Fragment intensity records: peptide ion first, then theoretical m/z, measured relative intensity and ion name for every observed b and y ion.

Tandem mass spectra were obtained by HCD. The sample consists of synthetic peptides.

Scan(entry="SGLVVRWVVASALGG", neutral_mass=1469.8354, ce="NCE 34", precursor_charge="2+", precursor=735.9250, mz=np.array([133.0608,246.1448,258.1448,317.1819,357.2133,399.7347,449.2689,498.8031,534.3217,612.3828,798.4621,897.5305,996.5989,1067.6360,1154.6681,1225.7052]), intensity=np.array([10.0,35.5,37.2,8.7,16.6,13.8,46.5,26.1,21.5,25.8,19.1,81.7,55.8,39.4,25.9,100.0]), label=["y2","y3","b3","y4","b4","b7^2","b8^2","b9^2","b10^2","b6","b7","b8","b9","b10","b11","b12"])

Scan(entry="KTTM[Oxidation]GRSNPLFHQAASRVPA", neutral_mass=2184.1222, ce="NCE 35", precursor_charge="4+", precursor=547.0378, mz=np.array([187.1077,230.1499,231.1234,286.1761,400.2247,431.9069,446.7189,462.9031,468.7541,495.2453,505.5893,529.3093,542.2883,551.7873,569.9728,600.3464,618.9846,625.3215,633.9917,647.3568,652.6671,671.3835,686.3497,693.8510,799.4421,892.4305,936.5010,1083.5695]), intensity=np.array([79.2,4.4,1.8,2.4,3.3,3.4,12.4,14.6,28.0,7.1,17.1,17.0,8.3,20.1,8.1,52.9,4.6,29.2,4.3,11.6,24.2,100.0,47.9,29.2,41.7,4.5,11.5,6.1]), label=["y2","b2","b6^3","y3","y8^2","y12^3","b8^2","b12^3","y9^2","b9^2","b13^3","y5","y10^2","b10^2","y16^3","y6","y17^3","b11^2","b17^3","y12^2","y18^3","y7","y19^3","b12^2","y8","b8","y9","y10"])

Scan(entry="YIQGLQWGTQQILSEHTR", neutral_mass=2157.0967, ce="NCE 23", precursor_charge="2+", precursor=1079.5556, mz=np.array([175.1190,276.1666,277.1547,405.2133,413.2256,462.2347,542.2681,575.3188,629.3002,703.3774,742.3842,877.4526,889.4567,941.4819,941.9760,983.5269,1111.5854,1269.6545,1303.6429,1416.7271,1455.7339,1583.7925]), intensity=np.array([9.1,11.3,6.3,11.3,31.7,10.8,10.6,35.9,64.7,33.1,44.9,49.2,30.3,100.0,37.4,12.7,24.1,78.1,10.1,10.6,51.9,21.4]), label=["y1","y2","b2","b3","y3","b4","y4","b5","y5","b6","y6","y15^2","b7","y16^2","b16^2","y8","y9","y11","b11","b12","y12","y13"])

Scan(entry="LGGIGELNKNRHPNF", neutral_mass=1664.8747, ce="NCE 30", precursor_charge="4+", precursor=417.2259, mz=np.array([166.0863,171.1128,228.1343,280.1292,377.1819,456.7436,480.2565,513.7650,570.3071,634.8284,663.3391,670.3420,719.8811,784.3849,1026.5228]), intensity=np.array([44.8,11.7,8.8,5.8,23.9,3.8,4.7,8.2,19.8,8.2,100.0,2.4,4.8,5.2,2.1]), label=["y1","b2","b3","y2","y3","y7^2","y12^3","y8^2","y9^2","y10^2","y11^2","y5","y12^2","y6","y8"])

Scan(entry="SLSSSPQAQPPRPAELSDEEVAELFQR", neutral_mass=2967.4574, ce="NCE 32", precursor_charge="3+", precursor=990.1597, mz=np.array([175.1190,201.1234,288.1554,303.1775,450.2459,462.2195,563.3300,687.3308,692.3726,758.3679,763.4097,862.4781,886.4265,944.9736,991.5208,993.5000,1042.0264,1103.5348,1106.0557,1120.5634,1141.5742,1205.6035,1235.5902,1254.1299,1297.6459,1322.6223,1341.1619,1384.6780,1435.7063,1732.8389,1733.8817]), intensity=np.array([11.6,40.4,12.3,1.9,4.6,4.1,11.6,2.7,6.7,4.1,17.5,12.6,3.3,4.9,17.8,7.0,100.0,3.4,9.2,17.2,17.7,4.1,3.3,53.3,7.1,6.6,5.5,10.8,3.9,5.0,4.6]), label=["y1","b2","b3","y2","y3","b5","y4","b7","y5","b8","y6","y7","b9","y16^2","y8","y17^2","y18^2","b21^2","y19^2","y9","y20^2","y21^2","y10","y22^2","y23^2","y11","y24^2","y25^2","y12","y15","b17"])

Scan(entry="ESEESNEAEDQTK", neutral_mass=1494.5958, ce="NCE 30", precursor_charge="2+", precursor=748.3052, mz=np.array([147.1128,217.0819,248.1605,346.1245,376.2191,475.1671,491.2460,562.1991,620.2886,676.2421,691.3257,805.2846,820.3683,934.4113,1021.4432,1150.4858,1279.5284]), intensity=np.array([13.1,22.2,22.7,24.7,16.1,6.7,43.4,3.2,48.6,4.5,100.0,5.3,44.6,57.5,100.0,40.7,14.9]), label=["y1","b2","y2","b3","y3","b4","y4","b5","y5","b6","y6","b7","y7","y8","y9","y10","y11"])

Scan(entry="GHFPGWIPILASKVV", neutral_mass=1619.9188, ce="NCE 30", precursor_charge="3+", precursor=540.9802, mz=np.array([118.0863,195.0876,217.1547,341.6584,342.1561,345.2496,398.2005,413.7735,432.2816,446.7269,496.2303,503.3188,616.4028,682.3096,729.4869,795.3937,826.5397,1005.5305]), intensity=np.array([12.7,12.8,8.2,23.0,51.6,9.4,8.9,95.8,16.8,14.3,11.3,28.0,52.6,100.0,13.4,78.2,70.0,8.2]), label=["y1","b2","y2","b6^2","b3","y3","b7^2","y8^2","y4","b8^2","b5","y5","y6","b6","y7","b7","y8","b9"])

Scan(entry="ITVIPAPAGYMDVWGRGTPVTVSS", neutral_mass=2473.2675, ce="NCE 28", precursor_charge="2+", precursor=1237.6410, mz=np.array([193.0819,215.1390,292.1503,314.2074,393.1980,427.2915,524.3442,589.3192,595.3813,690.3668,746.3666,747.3883,763.4713,903.4894,940.4540,943.4851,960.5109,975.9725,983.5560,1024.4989,1081.0410,1146.5902,1245.6586,1360.6855,1491.7261,1654.7894,1711.8108,1782.8479,1879.9008,1885.9629,1950.9379]), intensity=np.array([7.4,29.2,1.1,100.0,5.6,33.3,6.1,35.8,8.5,1.2,1.3,1.6,1.6,3.8,35.9,1.1,19.4,6.1,1.7,59.8,16.7,20.7,18.3,11.8,14.1,6.7,14.8,3.3,41.2,5.6,7.3]), label=["y2","b2","y3","b3","y4","b4","b5","y6","b6","y7","y14^2","y8","b8","y9","y18^2","b18^2","y10","y19^2","b10","y20^2","y21^2","y11","y12","y13","y14","y15","y16","y17","y18","b18","y19"])

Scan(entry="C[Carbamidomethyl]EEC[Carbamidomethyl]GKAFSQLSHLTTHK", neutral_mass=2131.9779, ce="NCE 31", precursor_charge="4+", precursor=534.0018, mz=np.array([147.1128,284.1717,290.0805,368.7086,385.2194,412.2247,418.1573,419.1231,468.7667,486.2671,512.2186,518.9511,532.7960,572.2946,576.3120,579.1537,599.3511,615.3088,636.1752,649.8462,658.3231,662.9647,685.3647,736.4100,767.8243,777.9230,823.4421,936.5261]), intensity=np.array([50.1,17.1,49.3,16.0,6.6,16.1,8.3,23.7,16.0,33.3,15.6,20.3,6.2,52.9,79.6,6.3,41.1,100.0,5.4,53.8,56.7,21.6,69.3,28.8,7.8,7.2,38.7,8.7]), label=["y1","y2","b2","y6^2","y3","y7^2","b7^2","b3","y8^2","y4","b13^3","y14^3","y9^2","y15^3","y10^2","b4","y5","y16^3","b5","y11^2","y17^3","b17^3","y12^2","y6","b13^2","y14^2","y7","y8"])

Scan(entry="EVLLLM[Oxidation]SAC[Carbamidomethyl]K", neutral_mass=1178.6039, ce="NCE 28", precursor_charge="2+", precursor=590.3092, mz=np.array([147.1128,229.1183,306.6276,307.1435,342.2024,363.1697,378.1806,419.7117,455.2864,465.2126,476.2537,525.7880,568.3705,612.2480,715.4059,725.3320,838.4161,951.5002]), intensity=np.array([6.2,44.3,0.3,13.1,26.1,7.9,5.1,13.0,7.7,23.8,16.7,0.4,1.7,51.9,1.4,100.0,57.4,52.9]), label=["y1","b2","y5^2","y2","b3","y6^2","y3","y7^2","b4","y4","y8^2","y9^2","b5","y5","b6","y6","y7","y8"])

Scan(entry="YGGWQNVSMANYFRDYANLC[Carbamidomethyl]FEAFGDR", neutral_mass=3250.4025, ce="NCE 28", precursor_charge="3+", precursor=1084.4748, mz=np.array([175.1190,221.0921,278.1135,464.1928,565.2729,592.2514,789.3381,805.3628,841.3839,1001.4146,1023.4353,1079.4760,1114.9945,1180.5148,1224.0308,1228.5415,1273.5651,1299.5786,1330.5864]), intensity=np.array([25.3,8.5,12.3,23.5,17.9,27.1,16.4,25.2,15.4,19.5,16.4,49.2,24.7,13.4,100.0,11.8,29.4,10.5,39.3]), label=["y1","b2","b3","b4","y5","b5","y13^2","b7","y7","y8","b9","y17^2","y18^2","y19^2","y20^2","y10","y21^2","y11","y22^2"])

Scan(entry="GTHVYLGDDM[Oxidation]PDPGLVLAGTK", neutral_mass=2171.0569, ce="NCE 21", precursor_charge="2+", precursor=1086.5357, mz=np.array([296.1353,305.1819,376.2191,395.2037,489.3031,558.2671,588.3715,671.3511,843.3995,855.5298,958.4265,1007.5012,1013.4830,1067.6095,1105.4619,1317.5416,1501.7203,1614.8043,1777.8677,1867.8895]), intensity=np.array([10.7,22.7,12.3,45.5,14.5,39.1,15.1,68.9,19.3,100.0,13.8,19.0,16.0,29.6,25.0,78.7,52.7,20.8,26.5,17.7]), label=["b3","y3","y4","b4","y5","b5","y6","b6","b8","y9","b9","y19^2","b20^2","y11","b10","b12","y15","y16","y17","b18"])